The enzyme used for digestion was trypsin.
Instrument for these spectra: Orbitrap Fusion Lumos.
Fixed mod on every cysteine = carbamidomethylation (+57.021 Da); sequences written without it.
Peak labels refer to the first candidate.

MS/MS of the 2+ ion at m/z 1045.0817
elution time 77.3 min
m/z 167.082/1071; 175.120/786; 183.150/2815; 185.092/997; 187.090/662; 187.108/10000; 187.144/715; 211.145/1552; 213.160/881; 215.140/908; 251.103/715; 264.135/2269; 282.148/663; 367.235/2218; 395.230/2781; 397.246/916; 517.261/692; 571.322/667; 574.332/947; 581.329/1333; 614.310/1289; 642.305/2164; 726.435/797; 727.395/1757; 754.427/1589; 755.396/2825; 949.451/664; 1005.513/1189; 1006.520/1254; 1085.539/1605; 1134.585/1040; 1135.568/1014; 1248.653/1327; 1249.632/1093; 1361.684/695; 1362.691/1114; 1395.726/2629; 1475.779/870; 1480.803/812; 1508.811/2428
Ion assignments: 187.11: y2, 397.25: y4, 581.33: y6, 213.16: b2, 754.43: b6, 1248.65: b10, 1395.73: b11, 1508.81: b12, 726.44: a6, 395.23: int(IPSP), 642.31: int(PPWNF)
Leading candidate: VLLYQHPPWNFIPSPLPA
How sure: 90%
Runners-up: none close
Modifications: none
Molecular formula: C104H149N23O23
Share of listed intensity explained: 43%
Cleavages seen: 7 of 17
Cleavage: one end was not made by the enzyme
Order not shown by the fragments: V1-L2, L3-H6, P7-N10, P13-S14, P15-L16, P17-A18